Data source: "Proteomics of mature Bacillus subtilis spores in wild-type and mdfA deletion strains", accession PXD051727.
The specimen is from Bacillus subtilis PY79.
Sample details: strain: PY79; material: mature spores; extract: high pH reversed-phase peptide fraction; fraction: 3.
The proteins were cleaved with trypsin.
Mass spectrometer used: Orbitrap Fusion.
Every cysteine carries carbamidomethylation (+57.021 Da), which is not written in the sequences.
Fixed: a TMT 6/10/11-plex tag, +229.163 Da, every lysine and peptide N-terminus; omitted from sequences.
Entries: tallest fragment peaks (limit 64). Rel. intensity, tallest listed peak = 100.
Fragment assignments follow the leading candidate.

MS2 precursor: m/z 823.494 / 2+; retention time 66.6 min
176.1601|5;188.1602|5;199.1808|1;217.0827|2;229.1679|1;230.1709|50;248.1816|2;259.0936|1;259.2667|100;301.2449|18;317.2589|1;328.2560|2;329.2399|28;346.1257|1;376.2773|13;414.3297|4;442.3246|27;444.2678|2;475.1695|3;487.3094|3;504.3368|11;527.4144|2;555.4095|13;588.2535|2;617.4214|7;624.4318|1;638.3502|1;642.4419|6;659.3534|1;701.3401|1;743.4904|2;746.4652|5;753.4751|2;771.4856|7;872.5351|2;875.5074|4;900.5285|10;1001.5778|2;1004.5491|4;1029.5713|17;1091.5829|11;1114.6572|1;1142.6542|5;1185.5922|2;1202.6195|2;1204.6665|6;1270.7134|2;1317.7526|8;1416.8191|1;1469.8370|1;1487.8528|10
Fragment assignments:
  376.2773 y1
  504.3368 y2
  617.4214 y3
  746.4652 y4
  875.5074 y5
  1004.5491 y6
  1091.5829 y7
  1204.6665 y8
  1317.7526 y9
  329.2399 b1
  442.3246 b2
  555.4095 b3
  642.4419 b4
  771.4856 b5
  900.5285 b6
  1029.5713 b7
  1142.6542 b8
  1270.7134 b9
  487.3094 y2-NH3
  624.4318 b4-H2O
  753.4751 b5-H2O
  301.2449 a1
  414.3297 a2
  527.4144 a3
  743.4904 a5
  872.5351 a6
  1001.5778 a7
  1114.6572 a8
  217.0827 int SE
  259.0936 int EE
  346.1257 int SEE
  475.1695 int SEEE
  230.1709 whole tag
Suggested sequence: VLISEEEIQK
Posterior probability: 0.99
PTMs: only the fixed ones; Molecular formula: C68[13C]8H130N14[15N]2O23; Calculated monoisotopic mass: 1644.9704 Da; Backbone bonds with an ion: 9 of 9; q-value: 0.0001; Taxon: Bacillus subtilis; Order taken from the database: none